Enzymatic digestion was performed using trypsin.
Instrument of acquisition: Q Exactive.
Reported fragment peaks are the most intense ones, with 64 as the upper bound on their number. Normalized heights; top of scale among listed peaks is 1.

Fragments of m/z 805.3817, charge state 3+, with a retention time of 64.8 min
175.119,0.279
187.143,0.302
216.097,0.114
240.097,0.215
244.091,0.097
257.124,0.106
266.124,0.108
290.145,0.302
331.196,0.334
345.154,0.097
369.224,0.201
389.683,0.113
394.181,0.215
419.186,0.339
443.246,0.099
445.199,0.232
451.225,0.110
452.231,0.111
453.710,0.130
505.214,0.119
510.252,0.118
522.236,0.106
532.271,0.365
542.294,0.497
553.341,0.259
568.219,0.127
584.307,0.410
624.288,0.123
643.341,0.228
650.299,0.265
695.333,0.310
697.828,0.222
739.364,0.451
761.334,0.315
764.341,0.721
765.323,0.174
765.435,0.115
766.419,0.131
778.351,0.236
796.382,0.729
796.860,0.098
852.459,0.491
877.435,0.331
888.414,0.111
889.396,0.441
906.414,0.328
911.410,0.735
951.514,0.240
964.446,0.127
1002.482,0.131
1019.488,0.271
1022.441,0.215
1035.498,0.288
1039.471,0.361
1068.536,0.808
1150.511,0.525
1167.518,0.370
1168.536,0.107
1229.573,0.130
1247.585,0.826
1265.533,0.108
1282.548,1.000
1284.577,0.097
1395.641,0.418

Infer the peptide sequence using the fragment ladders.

Precursor m/z 805.3817, charge 3+, neutral mass 2413.123 Da.

Here is the y series, read from the C-terminus and starting from water plus a proton (19.018):
y1 175.119: +156.101 = R
y2 290.145: +115.026 = D
y3 419.186: +129.041 = E
y4 532.271: +113.085 = L/I
y5 695.333: +163.062 = Y
y6 796.382: +101.049 = T
y7 911.410: +115.028 = D
y8 1039.471: +128.061 = Q
y9 1167.518: +128.047 = Q
y10 1282.548: +115.030 = D
y11 1395.641: +113.093 = L/I
MH+ exceeds the last y ion by 1018.49, corresponding to a stretch that the mass alone does not identify

b series, read from the N-terminus, beginning at a proton (1.007):
b2 266.124: +265.117 = perhaps H + Q (order unknown)
b3 394.181: +128.057 = Q
b4 522.236: +128.055 = Q
b5 650.299: +128.063 = Q
b6 778.351: +128.052 = Q
b7 906.414: +128.063 = Q
b8 1019.488: +113.074 = L/I

The steps fix [265.117 Da]QQQQQLLDQQDTYLEDR, where a mass stands for residues that they leave open. Mass does not tell L from I, so L stands for either.

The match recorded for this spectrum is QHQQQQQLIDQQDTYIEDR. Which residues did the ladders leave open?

265.117 Da is QH, whose residues add up to 265.117.
Peptide mass: 2413.126 Da (calculated).

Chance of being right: 99%
Ions assigned: 175.119 -> y1; 290.145 -> y2; 419.186 -> y3; 532.271 -> y4; 695.333 -> y5; 796.382 -> y6; 911.410 -> y7; 1039.471 -> y8; 1167.518 -> y9; 1282.548 -> y10; 1395.641 -> y11; 266.124 -> b2; 394.181 -> b3; 522.236 -> b4; 650.299 -> b5; 778.351 -> b6; 389.683 -> b6++; 906.414 -> b7; 453.710 -> b7++; 1019.488 -> b8; 510.252 -> b8++; 1022.441 -> y8-NH3; 1150.511 -> y9-NH3; 1265.533 -> y10-NH3; 505.214 -> b4-NH3; 761.334 -> b6-NH3; 888.414 -> b7-H2O; 889.396 -> b7-NH3; 445.199 -> b7-NH3++; 1002.482 -> b8-NH3; 216.097 -> int DQ-CO; 244.091 -> int DQ; 257.124 -> int QQ